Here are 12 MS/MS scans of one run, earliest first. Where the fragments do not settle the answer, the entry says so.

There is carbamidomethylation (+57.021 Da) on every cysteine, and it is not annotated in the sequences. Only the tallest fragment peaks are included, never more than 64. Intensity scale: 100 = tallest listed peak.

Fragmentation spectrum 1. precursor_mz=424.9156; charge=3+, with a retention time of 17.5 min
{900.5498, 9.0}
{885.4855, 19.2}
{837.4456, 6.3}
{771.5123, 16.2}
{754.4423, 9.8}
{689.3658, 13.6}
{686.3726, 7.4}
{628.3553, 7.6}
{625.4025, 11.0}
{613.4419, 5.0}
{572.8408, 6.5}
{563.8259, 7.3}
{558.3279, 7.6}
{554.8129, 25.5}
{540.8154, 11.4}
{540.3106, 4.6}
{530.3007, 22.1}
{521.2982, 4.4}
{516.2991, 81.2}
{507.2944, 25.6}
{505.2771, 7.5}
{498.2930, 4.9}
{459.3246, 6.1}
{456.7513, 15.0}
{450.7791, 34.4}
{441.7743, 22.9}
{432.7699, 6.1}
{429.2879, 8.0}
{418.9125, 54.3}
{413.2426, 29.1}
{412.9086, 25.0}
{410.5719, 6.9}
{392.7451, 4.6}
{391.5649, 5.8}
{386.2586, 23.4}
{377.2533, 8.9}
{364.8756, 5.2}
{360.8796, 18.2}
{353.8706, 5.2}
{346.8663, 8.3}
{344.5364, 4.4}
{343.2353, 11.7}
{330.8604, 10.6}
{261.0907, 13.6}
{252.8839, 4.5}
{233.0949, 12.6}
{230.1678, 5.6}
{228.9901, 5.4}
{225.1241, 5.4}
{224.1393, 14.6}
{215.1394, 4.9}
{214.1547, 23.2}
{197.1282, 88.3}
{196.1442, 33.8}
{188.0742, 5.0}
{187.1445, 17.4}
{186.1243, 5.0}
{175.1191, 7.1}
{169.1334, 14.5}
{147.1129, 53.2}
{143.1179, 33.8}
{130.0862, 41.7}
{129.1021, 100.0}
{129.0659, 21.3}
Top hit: QIMESAK[Methyl]KPVK
Assignment confidence: low
Competing matches: QIMESAKK[Methyl]PVK [low]
Too few site-determining ions to place the modification firmly.
Observed mass: 1271.725 Da
Ions assigned for the leading candidate: y1-H2O at 129.1021; y1-NH3 at 130.0862; y1 at 147.1129; int(PV-CO) at 169.1334; int(PV) at 197.1282; a2 at 214.1547; b2-H2O at 224.1393; b2-NH3 at 225.1241; int(ME-CO) at 233.0949; int(ME) at 261.0907; y3 at 343.2353; y9^3 at 344.5364; y7-H2O^2 at 377.2533; y7^2 at 386.2586; p-H2O^3 at 418.9125; y8-H2O^2 at 441.7743; y8^2 at 450.7791; b8-H2O^2 at 456.7513; b9-H2O^2 at 505.2771; y9-H2O^2 at 507.2944; y9^2 at 516.2991; b10-H2O^2 at 554.8129; b10^2 at 563.8259; y10^2 at 572.8408; y5 at 613.4419; y7 at 771.5123; y8 at 900.5498

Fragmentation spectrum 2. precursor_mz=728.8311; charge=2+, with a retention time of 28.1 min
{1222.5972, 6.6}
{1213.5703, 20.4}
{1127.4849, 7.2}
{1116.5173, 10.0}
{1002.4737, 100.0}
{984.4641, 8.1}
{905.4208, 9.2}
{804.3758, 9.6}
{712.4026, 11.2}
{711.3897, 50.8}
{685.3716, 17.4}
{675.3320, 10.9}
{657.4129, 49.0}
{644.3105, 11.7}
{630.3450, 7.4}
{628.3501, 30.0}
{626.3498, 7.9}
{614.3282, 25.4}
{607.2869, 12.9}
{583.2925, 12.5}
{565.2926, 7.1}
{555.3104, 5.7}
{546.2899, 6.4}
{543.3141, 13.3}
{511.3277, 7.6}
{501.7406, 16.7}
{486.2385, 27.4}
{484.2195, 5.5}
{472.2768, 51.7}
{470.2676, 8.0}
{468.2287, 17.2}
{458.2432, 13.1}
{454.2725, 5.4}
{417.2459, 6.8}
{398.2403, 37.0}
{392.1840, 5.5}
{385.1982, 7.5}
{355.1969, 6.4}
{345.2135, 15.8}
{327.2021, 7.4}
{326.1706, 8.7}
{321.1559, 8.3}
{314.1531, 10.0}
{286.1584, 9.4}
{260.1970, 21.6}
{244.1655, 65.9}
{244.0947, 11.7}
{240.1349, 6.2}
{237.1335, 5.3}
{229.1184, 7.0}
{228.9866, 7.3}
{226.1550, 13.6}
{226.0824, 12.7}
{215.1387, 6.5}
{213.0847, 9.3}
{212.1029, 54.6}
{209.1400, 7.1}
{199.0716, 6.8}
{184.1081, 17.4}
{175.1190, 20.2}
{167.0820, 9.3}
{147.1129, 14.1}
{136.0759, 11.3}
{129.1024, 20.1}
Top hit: ENPNPTEEEIRE
Assignment confidence: high
Competing matches: none
Molecular formula: C59H93N17O26
Observed mass: 1455.648 Da
Peptide ends: one end was not made by the enzyme
Ions assigned: b2-H2O at 226.0824; b2 at 244.0947; y3 at 417.2459; y8^2 at 501.7406; y4 at 546.2899; y10^2 at 607.2869; y5 at 675.3320; y6 at 804.3758; y7 at 905.4208; y8-H2O at 984.4641; y8 at 1002.4737; y9 at 1116.5173; y10 at 1213.5703

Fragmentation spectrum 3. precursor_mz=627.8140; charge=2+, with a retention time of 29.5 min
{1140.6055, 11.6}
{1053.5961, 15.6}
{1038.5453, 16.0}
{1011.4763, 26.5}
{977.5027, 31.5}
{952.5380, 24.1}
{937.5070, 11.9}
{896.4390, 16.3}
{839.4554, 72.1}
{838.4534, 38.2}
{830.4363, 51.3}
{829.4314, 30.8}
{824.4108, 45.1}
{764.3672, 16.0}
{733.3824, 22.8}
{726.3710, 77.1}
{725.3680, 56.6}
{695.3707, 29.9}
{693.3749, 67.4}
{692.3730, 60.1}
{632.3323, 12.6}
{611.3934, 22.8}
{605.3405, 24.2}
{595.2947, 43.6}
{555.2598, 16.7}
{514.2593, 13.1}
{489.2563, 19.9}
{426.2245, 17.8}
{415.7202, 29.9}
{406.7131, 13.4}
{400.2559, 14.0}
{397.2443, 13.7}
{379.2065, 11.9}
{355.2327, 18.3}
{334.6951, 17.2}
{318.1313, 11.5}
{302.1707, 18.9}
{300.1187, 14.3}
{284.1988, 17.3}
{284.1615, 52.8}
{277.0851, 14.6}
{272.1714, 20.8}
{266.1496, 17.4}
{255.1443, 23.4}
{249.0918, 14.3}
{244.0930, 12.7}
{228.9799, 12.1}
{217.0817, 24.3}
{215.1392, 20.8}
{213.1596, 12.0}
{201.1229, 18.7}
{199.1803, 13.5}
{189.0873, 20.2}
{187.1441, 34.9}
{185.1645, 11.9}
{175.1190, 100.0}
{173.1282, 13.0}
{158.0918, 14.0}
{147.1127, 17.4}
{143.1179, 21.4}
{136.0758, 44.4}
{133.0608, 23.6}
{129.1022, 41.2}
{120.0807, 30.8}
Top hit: unassigned
Observed mass: 1253.613 Da

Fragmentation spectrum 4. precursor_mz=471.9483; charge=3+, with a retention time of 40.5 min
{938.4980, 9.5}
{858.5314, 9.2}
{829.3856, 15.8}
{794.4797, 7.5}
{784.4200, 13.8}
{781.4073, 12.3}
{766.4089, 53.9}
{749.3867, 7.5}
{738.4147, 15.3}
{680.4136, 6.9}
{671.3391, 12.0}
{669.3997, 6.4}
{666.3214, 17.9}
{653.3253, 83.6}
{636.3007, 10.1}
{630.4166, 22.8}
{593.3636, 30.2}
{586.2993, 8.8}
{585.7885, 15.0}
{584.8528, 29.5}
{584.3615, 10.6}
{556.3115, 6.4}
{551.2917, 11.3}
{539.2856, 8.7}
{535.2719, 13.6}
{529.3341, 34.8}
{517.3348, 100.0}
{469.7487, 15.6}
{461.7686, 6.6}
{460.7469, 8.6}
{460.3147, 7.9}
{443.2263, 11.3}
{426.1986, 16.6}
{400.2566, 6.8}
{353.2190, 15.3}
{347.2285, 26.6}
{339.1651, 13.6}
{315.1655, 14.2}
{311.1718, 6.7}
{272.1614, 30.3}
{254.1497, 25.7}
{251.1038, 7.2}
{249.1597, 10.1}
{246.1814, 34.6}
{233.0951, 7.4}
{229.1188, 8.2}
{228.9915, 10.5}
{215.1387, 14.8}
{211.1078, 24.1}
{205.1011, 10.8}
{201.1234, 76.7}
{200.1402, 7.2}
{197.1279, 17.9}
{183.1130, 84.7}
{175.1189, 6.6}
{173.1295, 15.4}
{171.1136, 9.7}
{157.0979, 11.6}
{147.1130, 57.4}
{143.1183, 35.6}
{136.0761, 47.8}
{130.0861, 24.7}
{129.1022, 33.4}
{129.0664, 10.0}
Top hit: EVQGK[Methyl]DLIGLTVK
Assignment confidence: fairly high
Competing matches: none
Molecular formula: C63H112N16O20
Observed mass: 1412.823 Da
Ions assigned: y1-H2O at 129.1022; y1-NH3 at 130.0861; int(IG-CO) at 143.1183; y1 at 147.1130; int(IG) at 171.1136; int(LT-H2O) at 197.1279; int(GK[Methyl]) at 200.1402; a2 at 201.1234; b2-H2O at 211.1078; int(LT) at 215.1387; b2 at 229.1188; y2 at 246.1814; int(GLT-H2O) at 254.1497; int(GLT) at 272.1614; int(GK[Methyl]D) at 315.1655; b3-H2O at 339.1651; y3 at 347.2285; int(QGK[Methyl]D) at 443.2263; y4 at 460.3147; y5 at 517.3348; y10^2 at 529.3341; b5-NH3 at 539.2856; b5 at 556.3115; y11-H2O^2 at 584.3615; y11-NH3^2 at 584.8528; y11^2 at 593.3636; y6 at 630.4166; b6-H2O at 653.3253; b6 at 671.3391; b7-H2O at 766.4089; b7 at 784.4200; y8 at 858.5314

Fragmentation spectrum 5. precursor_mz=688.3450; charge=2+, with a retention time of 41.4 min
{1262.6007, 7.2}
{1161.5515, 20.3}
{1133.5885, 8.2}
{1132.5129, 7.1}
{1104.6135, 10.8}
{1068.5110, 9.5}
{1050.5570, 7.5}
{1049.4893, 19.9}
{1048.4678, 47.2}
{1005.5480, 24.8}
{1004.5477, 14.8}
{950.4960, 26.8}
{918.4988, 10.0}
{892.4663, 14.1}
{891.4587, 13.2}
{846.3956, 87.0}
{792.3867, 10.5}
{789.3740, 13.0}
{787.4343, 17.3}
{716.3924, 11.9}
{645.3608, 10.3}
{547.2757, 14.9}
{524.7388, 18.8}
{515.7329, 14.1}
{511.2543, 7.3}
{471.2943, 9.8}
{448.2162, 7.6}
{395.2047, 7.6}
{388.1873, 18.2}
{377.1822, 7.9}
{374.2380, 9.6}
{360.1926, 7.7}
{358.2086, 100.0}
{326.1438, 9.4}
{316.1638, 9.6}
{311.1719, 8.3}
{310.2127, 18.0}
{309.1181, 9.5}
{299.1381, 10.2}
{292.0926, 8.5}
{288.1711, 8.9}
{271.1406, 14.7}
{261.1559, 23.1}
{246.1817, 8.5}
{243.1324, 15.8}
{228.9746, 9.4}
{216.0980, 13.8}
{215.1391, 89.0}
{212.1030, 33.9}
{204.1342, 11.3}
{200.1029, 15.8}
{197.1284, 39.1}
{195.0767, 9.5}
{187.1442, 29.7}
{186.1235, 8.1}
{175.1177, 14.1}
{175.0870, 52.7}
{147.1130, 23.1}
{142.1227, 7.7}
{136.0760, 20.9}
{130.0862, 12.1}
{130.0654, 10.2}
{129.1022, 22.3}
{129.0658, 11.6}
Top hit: LTLW[Oxidation]GNQGDEVK
Assignment confidence: fairly high
Competing matches: none
Molecular formula: C60H94N16O21
Observed mass: 1374.675 Da
Ions assigned: y1-H2O at 129.1022; y1-NH3 at 130.0862; y1 at 147.1130; a2 at 187.1442; b2-H2O at 197.1284; b2 at 215.1391; y2 at 246.1817; b3-H2O at 310.2127; y9-H2O^2 at 515.7329; y9^2 at 524.7388; y5 at 547.2757; y7 at 789.3740; y8 at 846.3956; y9 at 1048.4678; y10 at 1161.5515; y11 at 1262.6007

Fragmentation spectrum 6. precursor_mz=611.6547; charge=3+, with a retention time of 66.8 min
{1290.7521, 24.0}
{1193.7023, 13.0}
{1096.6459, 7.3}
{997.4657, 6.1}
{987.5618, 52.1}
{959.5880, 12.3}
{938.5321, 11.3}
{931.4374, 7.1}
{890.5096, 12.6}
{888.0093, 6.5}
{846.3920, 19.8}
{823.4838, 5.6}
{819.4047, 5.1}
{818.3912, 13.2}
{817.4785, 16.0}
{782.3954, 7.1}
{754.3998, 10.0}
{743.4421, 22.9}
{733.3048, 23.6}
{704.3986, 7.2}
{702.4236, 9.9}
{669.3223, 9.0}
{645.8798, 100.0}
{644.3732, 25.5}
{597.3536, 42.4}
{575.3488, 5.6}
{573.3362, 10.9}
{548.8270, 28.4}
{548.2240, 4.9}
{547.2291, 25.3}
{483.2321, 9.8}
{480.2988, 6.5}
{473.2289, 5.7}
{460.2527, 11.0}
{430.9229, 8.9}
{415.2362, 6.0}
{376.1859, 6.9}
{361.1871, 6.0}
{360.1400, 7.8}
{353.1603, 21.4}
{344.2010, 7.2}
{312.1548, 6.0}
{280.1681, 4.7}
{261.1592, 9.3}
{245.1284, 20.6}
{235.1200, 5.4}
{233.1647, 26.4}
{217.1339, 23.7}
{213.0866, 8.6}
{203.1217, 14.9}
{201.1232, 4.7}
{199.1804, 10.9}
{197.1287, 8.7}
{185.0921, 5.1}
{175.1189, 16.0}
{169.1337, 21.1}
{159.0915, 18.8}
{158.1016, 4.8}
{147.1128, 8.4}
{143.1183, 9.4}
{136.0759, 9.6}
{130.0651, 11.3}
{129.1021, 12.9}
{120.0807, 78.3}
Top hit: RAGM[Oxidation]DWIPFVAIAGE[Methyl]R[Methyl]
Assignment confidence: fairly high
Competing matches: none
Molecular formula: C83H129N23O22S
Observed mass: 1831.942 Da
Ions assigned: imm(F) at 120.0807; imm(W) at 159.0915; int(PFVA) at 415.2362; y4 at 460.2527; b5-CH4SO at 483.2321; b5 at 547.2291; y5 at 573.3362; y6 at 644.3732; b6 at 733.3048; y7 at 743.4421; b7-CH4SO at 782.3954; b7 at 846.3920; y8 at 890.5096; y9 at 987.5618

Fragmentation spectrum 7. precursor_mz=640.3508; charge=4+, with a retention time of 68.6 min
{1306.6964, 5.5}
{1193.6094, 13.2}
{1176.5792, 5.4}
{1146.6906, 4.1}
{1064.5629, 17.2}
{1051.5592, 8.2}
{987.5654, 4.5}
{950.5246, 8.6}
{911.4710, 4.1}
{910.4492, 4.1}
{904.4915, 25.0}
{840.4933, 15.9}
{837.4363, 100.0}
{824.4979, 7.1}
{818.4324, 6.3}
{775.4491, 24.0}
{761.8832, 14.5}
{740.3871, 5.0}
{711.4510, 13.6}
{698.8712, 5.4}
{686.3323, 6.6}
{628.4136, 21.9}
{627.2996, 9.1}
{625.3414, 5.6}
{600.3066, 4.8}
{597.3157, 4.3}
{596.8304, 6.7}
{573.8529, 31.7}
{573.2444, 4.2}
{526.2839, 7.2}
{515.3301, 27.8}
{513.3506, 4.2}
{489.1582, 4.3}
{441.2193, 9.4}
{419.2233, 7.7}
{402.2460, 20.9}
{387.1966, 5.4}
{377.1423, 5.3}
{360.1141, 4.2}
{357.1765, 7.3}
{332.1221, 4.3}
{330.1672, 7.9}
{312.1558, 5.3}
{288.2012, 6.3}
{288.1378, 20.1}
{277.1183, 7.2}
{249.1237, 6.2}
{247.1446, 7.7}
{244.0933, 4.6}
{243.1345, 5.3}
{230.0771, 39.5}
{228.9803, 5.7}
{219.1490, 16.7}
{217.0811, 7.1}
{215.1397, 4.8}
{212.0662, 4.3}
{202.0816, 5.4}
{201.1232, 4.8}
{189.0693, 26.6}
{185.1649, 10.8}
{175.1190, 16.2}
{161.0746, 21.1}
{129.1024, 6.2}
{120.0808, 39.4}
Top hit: GPTLEEALDMLEIPPKPVDKPLR
Assignment confidence: medium
Competing matches: none
Observed mass: 2557.374 Da
Ions assigned: y1 at 175.1190; y2 at 288.2012; y4 at 513.3506; y10^2 at 573.8529; b6 at 627.2996; y7 at 824.4979; y10 at 1146.6906

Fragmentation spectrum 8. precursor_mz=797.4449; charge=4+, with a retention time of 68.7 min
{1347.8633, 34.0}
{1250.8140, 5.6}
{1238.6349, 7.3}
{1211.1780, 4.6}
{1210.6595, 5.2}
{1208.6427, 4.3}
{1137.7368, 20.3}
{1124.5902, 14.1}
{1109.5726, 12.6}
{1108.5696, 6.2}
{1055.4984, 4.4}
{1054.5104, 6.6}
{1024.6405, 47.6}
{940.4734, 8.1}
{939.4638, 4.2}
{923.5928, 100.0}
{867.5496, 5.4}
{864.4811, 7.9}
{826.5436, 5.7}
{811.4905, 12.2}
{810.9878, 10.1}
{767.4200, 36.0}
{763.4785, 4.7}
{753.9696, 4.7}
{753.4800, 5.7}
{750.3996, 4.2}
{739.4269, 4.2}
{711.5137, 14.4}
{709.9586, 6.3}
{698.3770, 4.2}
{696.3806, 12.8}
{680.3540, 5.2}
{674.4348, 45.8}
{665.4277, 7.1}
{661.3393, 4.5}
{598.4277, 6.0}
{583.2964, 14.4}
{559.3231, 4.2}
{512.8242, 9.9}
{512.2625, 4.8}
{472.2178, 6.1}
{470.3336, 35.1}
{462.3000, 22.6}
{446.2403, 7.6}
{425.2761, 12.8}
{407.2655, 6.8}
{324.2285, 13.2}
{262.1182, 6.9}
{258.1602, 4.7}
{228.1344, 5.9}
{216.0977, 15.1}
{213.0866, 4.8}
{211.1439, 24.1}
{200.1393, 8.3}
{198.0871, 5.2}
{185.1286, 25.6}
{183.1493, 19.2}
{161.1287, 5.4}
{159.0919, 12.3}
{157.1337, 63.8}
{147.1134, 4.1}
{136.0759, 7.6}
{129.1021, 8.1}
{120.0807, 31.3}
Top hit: AIFNIHAPPYNTNLDSAPLLTPDLKPVIK[Methyl]
Assignment confidence: very low
Competing matches: AIFNIHAPPYNTNLDSAPLLTPDLK[Methyl]PVIK [very low]
Too few site-determining ions to place the modification firmly.
Observed mass: 3185.750 Da
Ions assigned for the leading candidate: imm(F) at 120.0807; imm(Y) at 136.0759; a2 at 157.1337; y1 at 161.1287; int(PL-CO) at 183.1493; b2 at 185.1286; int(NT-H2O) at 198.0871; int(NI-CO) at 200.1393; int(PL) at 211.1439; int(PD) at 213.0866; int(NT) at 216.0977; int(NI) at 228.1344; int(FN) at 262.1182; int(PLL) at 324.2285; int(PLLT) at 425.2761; b4 at 446.2403; y8^2 at 462.3000; y4 at 470.3336; int(PPYN) at 472.2178; int(FNIH) at 512.2625; y9^2 at 512.8242; b5 at 559.3231; y5 at 598.4277; b12-H2O^2 at 661.3393; y12-H2O^2 at 665.4277; y12^2 at 674.4348; b6 at 696.3806; y13^2 at 709.9586; y6 at 711.5137; a7 at 739.4269; b7-NH3 at 750.3996; b7 at 767.4200; y15^2 at 810.9878; y15^2 13C at 811.4905; y7 at 826.5436; b8 at 864.4811; y8 at 923.5928; y9 at 1024.6405; b10 at 1124.5902; b11 at 1238.6349; y11 at 1250.8140; y12 at 1347.8633

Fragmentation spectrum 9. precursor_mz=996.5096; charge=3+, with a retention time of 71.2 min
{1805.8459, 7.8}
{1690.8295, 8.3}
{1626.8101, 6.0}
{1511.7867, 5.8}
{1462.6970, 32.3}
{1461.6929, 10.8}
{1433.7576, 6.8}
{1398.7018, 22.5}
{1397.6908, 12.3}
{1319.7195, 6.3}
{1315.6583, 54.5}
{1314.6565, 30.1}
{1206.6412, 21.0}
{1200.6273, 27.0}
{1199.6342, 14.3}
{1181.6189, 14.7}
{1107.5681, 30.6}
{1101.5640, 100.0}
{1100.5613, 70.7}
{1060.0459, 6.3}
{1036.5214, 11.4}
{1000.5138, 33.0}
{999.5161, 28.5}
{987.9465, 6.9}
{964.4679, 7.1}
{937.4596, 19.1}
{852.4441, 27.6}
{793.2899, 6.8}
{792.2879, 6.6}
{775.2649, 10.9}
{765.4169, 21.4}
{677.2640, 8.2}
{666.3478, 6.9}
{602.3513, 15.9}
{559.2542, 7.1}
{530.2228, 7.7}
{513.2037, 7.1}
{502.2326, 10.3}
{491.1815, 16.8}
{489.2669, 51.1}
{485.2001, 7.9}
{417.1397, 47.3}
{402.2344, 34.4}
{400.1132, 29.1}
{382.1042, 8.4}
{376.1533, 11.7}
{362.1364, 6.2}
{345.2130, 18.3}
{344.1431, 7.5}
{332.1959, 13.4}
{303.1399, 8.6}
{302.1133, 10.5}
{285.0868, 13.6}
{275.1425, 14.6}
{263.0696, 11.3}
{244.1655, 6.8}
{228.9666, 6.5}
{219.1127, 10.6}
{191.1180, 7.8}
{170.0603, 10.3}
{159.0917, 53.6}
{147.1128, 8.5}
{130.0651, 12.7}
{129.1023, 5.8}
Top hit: AFLMYPSLDYIYDGLHRPSQVLYPK as its M+1 isotope
Assignment confidence: very low
Competing matches: AFLMYPSLDYIYDGLHRPSQ[Deamidated]VLYPK [very low]
A deamidated peptide is hard to tell from a heavier isotope of the unmodified one.
Observed mass: 2986.507 Da (M+1 peak)
Ions assigned for the leading candidate: y1-H2O at 129.1023; y1 at 147.1128; a2 at 191.1180; b2 at 219.1127; y2 at 244.1655; b3 at 332.1959; y5-NH3 at 602.3513

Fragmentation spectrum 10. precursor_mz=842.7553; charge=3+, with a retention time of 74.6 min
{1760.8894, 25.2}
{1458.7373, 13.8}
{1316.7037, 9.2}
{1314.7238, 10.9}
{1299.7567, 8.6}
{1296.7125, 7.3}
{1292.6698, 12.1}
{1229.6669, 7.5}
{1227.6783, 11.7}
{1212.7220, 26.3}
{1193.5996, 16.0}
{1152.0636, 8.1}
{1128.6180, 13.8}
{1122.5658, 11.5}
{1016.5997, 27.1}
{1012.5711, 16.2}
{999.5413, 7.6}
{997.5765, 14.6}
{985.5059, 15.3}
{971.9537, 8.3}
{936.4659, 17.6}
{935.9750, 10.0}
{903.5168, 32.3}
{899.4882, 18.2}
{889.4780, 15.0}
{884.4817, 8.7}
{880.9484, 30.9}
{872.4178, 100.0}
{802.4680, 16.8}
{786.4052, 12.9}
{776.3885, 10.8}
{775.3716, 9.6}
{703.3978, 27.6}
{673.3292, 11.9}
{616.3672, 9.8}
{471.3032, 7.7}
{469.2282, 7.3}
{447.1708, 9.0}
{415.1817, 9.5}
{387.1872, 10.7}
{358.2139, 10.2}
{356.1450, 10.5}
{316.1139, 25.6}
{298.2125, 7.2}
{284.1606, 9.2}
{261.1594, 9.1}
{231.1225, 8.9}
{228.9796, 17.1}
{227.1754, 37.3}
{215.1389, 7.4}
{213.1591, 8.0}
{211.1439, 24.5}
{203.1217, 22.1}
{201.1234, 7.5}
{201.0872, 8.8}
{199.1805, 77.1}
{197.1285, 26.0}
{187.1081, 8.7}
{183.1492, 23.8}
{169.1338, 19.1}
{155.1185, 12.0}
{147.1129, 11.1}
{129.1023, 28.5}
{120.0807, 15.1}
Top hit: LPIFIISFEN[Deamidated]QWKEENFQDK
Assignment confidence: very low
Competing matches: LPIFIISFENQWKEEN[Deamidated]FQDK [very low]; LPIFIISFENQ[Deamidated]WKEENFQDK [very low]; LPIFIISFENQWKEENFQ[Deamidated]DK [very low]
Too few site-determining ions to place the modification firmly.
Observed mass: 2525.244 Da
Ions assigned for the leading candidate: imm(F) at 120.0807; y1-H2O at 129.1023; y1 at 147.1129; a2 at 183.1492; b2 at 211.1439; b4 at 471.3032; y15^2 at 971.9537

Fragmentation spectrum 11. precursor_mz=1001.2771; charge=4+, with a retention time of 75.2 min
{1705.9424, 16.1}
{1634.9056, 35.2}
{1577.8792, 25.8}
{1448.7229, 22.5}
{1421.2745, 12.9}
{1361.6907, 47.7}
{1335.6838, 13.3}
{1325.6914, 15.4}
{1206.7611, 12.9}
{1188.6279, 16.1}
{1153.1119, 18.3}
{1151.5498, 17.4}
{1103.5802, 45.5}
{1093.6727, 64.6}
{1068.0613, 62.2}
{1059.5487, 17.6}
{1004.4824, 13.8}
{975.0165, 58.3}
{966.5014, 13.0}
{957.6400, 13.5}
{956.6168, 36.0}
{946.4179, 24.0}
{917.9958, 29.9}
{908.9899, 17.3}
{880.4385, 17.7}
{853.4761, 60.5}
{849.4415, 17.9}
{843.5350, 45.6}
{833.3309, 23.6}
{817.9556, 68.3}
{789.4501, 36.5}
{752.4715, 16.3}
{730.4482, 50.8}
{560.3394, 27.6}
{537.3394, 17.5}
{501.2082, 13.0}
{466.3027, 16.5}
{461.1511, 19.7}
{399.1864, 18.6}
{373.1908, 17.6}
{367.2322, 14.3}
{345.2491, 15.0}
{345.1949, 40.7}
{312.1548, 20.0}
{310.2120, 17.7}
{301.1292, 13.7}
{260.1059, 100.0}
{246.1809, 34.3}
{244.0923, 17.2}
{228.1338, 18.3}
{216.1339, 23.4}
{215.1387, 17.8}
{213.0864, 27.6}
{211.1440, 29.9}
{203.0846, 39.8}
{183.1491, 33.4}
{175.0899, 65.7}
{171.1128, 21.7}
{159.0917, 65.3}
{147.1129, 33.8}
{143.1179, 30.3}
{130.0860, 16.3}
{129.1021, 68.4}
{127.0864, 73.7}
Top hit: unidentified
Observed mass: 4001.079 Da

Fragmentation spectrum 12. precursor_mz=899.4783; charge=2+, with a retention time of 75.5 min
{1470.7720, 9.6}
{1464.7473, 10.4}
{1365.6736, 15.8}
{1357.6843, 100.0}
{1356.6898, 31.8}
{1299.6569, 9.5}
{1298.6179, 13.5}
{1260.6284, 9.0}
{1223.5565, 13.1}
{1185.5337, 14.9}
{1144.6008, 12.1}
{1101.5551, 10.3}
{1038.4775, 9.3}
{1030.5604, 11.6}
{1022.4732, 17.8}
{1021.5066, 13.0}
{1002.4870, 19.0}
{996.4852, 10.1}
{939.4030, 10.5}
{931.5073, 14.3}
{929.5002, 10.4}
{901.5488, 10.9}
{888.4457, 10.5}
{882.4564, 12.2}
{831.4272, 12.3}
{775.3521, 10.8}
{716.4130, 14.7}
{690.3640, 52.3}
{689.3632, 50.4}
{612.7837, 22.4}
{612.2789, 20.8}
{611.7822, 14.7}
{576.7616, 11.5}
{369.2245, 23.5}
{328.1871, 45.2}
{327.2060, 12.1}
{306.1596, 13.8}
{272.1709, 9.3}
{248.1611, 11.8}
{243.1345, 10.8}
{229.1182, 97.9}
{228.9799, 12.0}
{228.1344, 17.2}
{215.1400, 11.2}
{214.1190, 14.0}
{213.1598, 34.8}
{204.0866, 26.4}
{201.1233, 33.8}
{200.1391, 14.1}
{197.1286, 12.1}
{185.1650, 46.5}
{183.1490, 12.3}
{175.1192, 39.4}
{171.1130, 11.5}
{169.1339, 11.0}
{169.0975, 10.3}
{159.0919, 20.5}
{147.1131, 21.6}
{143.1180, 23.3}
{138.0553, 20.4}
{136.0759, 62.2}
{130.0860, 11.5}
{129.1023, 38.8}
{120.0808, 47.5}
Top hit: VEVLPDDVVDSFIPPR as its M+1 isotope
Assignment confidence: high
Competing matches: none
Molecular formula: C82H129N19O26
Observed mass: 1796.942 Da (M+1 peak)
Ions assigned: imm(F) at 120.0808; y1 at 175.1192; a2 at 201.1233; b2 at 229.1182; y2 at 272.1709; b3 at 328.1871; y3 at 369.2245; y6 at 716.4130; y10 at 1144.6008; y12 at 1356.6898; y12 13C at 1357.6843

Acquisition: Recorded for this sample: organism: Metallosphaera javensis; material: whole cells; treatment: none (host monoculture). Proteins were cut into peptides with trypsin. Setup: Orbitrap Exploris 480, HCD.